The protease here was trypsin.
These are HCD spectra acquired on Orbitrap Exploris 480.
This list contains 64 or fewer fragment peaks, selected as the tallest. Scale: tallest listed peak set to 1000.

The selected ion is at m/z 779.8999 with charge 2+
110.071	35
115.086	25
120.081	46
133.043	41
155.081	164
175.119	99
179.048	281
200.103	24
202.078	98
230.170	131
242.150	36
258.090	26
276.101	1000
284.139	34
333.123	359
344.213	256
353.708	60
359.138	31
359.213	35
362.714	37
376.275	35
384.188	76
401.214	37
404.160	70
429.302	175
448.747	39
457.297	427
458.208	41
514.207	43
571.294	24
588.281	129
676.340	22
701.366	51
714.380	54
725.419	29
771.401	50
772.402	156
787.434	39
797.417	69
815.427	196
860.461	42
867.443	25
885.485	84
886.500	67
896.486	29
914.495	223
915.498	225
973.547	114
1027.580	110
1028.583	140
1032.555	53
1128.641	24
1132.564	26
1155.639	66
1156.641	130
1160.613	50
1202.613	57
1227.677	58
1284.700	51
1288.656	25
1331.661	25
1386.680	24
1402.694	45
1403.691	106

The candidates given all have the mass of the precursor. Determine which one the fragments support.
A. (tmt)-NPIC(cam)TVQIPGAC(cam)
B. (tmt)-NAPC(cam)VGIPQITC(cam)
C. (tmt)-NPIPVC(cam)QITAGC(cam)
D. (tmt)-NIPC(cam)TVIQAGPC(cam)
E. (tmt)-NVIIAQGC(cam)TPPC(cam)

D, which is (tmt)-NIPC(cam)TVIQAGPC(cam).

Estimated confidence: very high, 99%
Fragment annotation:
133.043: immonium C(cam)
155.081: int(GP)
179.048: y1
200.103: int(QA)
230.170: cleaved tag
242.150: int(IQ)
258.090: y2-18
276.101: y2
333.123: y3
344.213: b1
359.138: int(PC(cam)T)
404.160: y4
429.302: a2
457.297: b2
458.208: int(PC(cam)TV)
571.294: int(PC(cam)TVI)
714.380: b4
787.434: a5
797.417: b5-18
815.427: b5
886.500: a6
896.486: b6-18
914.495: b6
915.498: b6+i
1027.580: b7
1028.583: b7+i
1155.639: b8